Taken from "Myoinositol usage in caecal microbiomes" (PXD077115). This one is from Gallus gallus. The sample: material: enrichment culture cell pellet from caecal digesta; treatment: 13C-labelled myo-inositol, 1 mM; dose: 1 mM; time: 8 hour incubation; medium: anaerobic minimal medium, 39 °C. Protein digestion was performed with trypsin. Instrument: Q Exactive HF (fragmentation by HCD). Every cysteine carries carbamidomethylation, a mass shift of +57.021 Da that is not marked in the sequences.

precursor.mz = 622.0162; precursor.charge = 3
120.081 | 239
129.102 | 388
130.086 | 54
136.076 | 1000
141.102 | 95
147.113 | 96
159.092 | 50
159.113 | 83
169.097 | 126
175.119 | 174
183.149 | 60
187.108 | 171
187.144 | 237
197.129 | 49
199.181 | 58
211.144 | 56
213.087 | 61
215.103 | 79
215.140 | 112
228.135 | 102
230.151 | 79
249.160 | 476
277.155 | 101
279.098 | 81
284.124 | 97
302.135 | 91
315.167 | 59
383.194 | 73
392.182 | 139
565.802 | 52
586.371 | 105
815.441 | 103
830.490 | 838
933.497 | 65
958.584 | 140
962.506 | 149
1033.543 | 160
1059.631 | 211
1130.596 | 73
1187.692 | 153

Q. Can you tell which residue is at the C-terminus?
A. Arginine (R).

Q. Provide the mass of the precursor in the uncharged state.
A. With 1.00728 as the proton mass, (m/z − 1.00728) × 3 = 1863.027 Da.

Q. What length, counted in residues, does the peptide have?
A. 16 residues in total.

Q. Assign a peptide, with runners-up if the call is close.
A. {"LYDVSVQTKPFGIQIR": 0.99}

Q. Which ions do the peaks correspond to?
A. imm(F) 120.08, imm(Y) 136.08, internal VS-CO 159.11, internal VS-H2O 169.10, y1 175.12, internal VS 187.11, internal DV 215.10, internal VQ 228.14, internal TK 230.15, a2 249.16, b2 277.16, internal YD 279.10, internal DVS-H2O 284.12, internal DVS 302.14, internal SVQ 315.17, b3 392.18, y5 586.37, y7 830.49, y8 958.58, y9 1059.63, y10 1187.69

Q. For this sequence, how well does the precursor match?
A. The calculated m/z is 622.0158, so the error is +0.7 ppm.

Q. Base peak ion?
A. m/z 136.076, ion imm(Y), the immonium ion of tyrosine.

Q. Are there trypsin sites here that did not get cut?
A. Missed cleavages: none.